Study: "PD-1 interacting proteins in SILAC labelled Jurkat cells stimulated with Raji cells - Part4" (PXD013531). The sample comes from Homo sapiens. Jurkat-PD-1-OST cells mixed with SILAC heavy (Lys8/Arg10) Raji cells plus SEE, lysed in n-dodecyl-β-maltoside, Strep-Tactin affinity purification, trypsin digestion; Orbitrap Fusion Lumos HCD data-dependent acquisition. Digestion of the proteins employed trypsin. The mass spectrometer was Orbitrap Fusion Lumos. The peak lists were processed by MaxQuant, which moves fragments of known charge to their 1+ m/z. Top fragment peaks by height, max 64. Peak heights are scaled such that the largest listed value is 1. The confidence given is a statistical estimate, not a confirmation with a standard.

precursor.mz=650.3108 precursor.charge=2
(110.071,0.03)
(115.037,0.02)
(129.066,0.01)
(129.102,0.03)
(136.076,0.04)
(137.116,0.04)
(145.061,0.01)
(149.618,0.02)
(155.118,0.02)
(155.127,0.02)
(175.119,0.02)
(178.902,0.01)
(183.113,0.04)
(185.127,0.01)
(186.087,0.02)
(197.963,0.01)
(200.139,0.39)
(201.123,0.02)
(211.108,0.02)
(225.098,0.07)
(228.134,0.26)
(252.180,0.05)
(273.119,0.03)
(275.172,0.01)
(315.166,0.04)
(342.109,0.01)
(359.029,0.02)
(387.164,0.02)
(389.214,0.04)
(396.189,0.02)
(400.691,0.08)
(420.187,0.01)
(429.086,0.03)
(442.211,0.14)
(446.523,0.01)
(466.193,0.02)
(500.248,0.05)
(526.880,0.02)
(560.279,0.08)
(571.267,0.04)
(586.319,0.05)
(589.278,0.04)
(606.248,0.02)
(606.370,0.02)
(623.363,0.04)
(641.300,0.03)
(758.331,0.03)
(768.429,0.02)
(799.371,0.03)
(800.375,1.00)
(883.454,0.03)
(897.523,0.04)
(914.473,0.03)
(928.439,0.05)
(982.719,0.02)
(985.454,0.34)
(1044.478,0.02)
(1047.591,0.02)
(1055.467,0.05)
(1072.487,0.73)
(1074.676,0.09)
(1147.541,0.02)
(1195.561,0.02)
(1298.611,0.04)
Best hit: NLSGQPNFPC[Carbamidomethyl]R[Label:13C(6)15N(4)]
Conf.: firm
Elemental formula: C48[13C]6H84N14[15N]4O17S | Backbone bonds with an ion: 7 of 10 | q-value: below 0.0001 | Source protein: Transmembrane 9 superfamily member 3 (TM9SF3, Q9HD45) | Position in protein: 419-429 | Organism: Homo sapiens | Order taken from the database: N1-L2, P6-N7, P9-C10
Peak labels: {"y1": 185.127, "y3": 442.211, "y4": 589.278, "y6": 800.375, "y6++": 400.691, "y7": 928.439, "y8": 985.454, "y9": 1072.487, "b2": 228.134, "b3": 315.166, "b5": 500.248, "y4-H2O": 571.267, "y9-NH3": 1055.467, "b2-NH3": 211.108, "a2": 200.139, "parent-H2O++": 641.300, "internal-SG": 145.061, "internal-LS-H2O": 183.113, "internal-GQ": 186.087, "internal-LS": 201.123, "internal-SGQ": 273.119}